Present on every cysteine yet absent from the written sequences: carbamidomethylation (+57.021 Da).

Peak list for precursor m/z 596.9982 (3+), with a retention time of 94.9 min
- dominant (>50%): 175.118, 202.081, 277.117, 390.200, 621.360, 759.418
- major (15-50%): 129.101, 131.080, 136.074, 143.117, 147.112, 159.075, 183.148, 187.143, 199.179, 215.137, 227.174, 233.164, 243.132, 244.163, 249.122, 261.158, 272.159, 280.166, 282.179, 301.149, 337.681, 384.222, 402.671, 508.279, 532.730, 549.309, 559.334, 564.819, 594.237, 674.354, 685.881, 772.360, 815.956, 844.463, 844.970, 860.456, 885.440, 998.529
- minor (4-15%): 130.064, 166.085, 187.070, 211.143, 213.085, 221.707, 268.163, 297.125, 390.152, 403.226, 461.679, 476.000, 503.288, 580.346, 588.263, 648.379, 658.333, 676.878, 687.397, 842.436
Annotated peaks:
  759.42 y12 2+
  175.12 y1
  390.20 int. IFE
  277.12 int. FE
  621.36 y10 2+
  685.88 y11 2+
  159.08 b2
  199.18 int. LL-CO
  564.82 y9 2+
  249.12 int. FE-CO
  674.35 y5
  337.68 y5 2+
  815.96 y13 2+
  215.14 int. EL-CO
  508.28 y8 2+
  844.97 y14 2+ isotope
  885.44 y7-NH3
  272.16 b3
  233.16 int. IF-CO
  227.17 int. LL
  131.08 a2
  244.16 a3
  998.53 y8-NH3
  772.36 y6-NH3
  243.13 int. EL
  261.16 int. IF
  844.46 y14 2+
  280.17 y4 2+
  676.88 y11-H2O 2+
Peptide call: TGIFELLILDDEVRR [confident]
PTMs: none | Intensity explained: 61% | Bonds covered: 10 of 14 | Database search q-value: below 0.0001 | Taxon: Nitrospira moscoviensis | Stretches of unproven order: I8-D10, E12-R14

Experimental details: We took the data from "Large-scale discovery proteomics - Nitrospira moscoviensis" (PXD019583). Organism of origin: Nitrospira moscoviensis. Sample details: run type: fraction series; strain: M-1; genome: NZ_CP011801.1; material: cells; medium: NOB mineral salts medium with nitrite; setting: membrane bioreactor, steady state; extract: soluble protein fraction, high pH reversed-phase fractionated; fraction: high pH fraction 6. Digestion protease: trypsin. The instrument was Q Exactive.